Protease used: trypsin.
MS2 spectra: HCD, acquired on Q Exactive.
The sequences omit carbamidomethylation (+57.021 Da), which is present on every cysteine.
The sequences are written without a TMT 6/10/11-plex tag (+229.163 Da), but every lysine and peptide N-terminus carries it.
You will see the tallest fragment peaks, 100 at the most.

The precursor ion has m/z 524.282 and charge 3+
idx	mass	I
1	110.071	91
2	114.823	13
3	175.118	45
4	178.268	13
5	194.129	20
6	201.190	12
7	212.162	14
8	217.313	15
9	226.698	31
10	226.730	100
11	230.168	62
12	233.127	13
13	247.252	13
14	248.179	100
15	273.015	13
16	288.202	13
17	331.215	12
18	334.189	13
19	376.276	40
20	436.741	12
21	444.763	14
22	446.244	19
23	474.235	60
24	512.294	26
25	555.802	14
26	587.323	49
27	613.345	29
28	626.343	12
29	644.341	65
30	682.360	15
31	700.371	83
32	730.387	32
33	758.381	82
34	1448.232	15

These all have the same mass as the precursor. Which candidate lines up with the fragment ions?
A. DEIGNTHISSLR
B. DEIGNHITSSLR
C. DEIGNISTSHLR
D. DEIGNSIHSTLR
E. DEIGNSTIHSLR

Result: C, DEIGNISTSHLR. Count of matched b and y ions: 6 for A, 6 for B, 9 for C, 7 for D and 7 for E.

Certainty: 99%
What each peak is: Imm-H (110.071), y6 (700.371), b5 (758.381), b4 (644.341), intact tag (230.168), b2 (474.235), b3 (587.323), y1 (175.118), a5 (730.387), y5 (613.345), y4 (512.294), a2 (446.244), y6-H2O (682.360), y2 (288.202)